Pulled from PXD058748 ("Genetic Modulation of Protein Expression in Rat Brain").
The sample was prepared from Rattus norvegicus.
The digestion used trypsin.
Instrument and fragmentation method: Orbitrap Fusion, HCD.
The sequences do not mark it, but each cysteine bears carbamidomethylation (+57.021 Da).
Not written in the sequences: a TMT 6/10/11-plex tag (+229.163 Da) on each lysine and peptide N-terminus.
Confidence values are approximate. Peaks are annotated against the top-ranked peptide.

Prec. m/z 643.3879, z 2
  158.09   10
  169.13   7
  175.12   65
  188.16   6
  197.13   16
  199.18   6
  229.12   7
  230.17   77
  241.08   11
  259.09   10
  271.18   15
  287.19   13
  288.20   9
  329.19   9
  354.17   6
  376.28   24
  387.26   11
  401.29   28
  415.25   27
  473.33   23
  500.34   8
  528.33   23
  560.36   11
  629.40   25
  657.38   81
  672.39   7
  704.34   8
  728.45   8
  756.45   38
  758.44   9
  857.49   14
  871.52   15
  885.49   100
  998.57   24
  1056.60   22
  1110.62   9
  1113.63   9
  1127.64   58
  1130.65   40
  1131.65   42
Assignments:
y1 +R	175.12
y2 +I	288.20
y3 +I	401.29
y5 +VE	629.40
y6 +E	758.44
y7 +L	871.52
b1 +G	287.19
b2 +Q	415.25
b3 +L	528.33
b4 +E	657.38
b5 +V	756.45
b6 +E	885.49
b7 +I	998.57
y1-NH3	158.09
y2-NH3	271.18
a2	387.26
a3	500.34
a5	728.45
a6	857.49
int. EV	229.12
tag ion	230.17
Candidates, best first: {"GQLEVEIIR": "near certain"}
Precursor error: +0.6 ppm
Source protein: Regulating synaptic membrane exocytosis protein 2 (Rims2, Q9JIS1)
Location: 1414-1422
Taxon: Rattus norvegicus
Precursor neutral mass: 1284.761 Da